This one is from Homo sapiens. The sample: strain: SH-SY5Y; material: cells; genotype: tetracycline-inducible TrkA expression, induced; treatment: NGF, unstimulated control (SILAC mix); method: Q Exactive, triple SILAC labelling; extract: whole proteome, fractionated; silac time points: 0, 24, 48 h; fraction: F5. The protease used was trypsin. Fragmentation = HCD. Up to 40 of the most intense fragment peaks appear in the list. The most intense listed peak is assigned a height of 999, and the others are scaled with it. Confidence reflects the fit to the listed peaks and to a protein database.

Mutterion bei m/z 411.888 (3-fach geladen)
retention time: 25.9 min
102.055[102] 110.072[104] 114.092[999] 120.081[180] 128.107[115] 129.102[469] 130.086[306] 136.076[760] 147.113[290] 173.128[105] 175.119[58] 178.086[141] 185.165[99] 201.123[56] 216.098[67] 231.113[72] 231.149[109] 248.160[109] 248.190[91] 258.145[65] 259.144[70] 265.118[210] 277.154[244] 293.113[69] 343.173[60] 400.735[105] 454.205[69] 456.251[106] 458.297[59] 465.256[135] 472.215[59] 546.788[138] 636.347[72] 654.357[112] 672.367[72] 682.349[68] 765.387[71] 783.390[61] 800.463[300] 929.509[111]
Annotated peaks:
m/z 102.055: imm E
m/z 114.092: a1
m/z 129.102: y1-18
m/z 130.086: y1-17
m/z 136.076: imm Y
m/z 147.113: y1
m/z 248.160: y2
m/z 265.118: internal YE-28
m/z 277.154: a2
m/z 293.113: internal YE
m/z 343.173: internal GER
m/z 400.735: y7(2+)
m/z 456.251: y8-18(2+)
m/z 458.297: y4
m/z 465.256: y8(2+)
m/z 472.215: internal EGER
m/z 546.788: y9(2+)
m/z 800.463: y7
m/z 929.509: y8
Proposed sequence: (ac)-VYEGERPLTK (prob. 99%)
Intensity explained: 71%; Cleavages seen: 6 of 9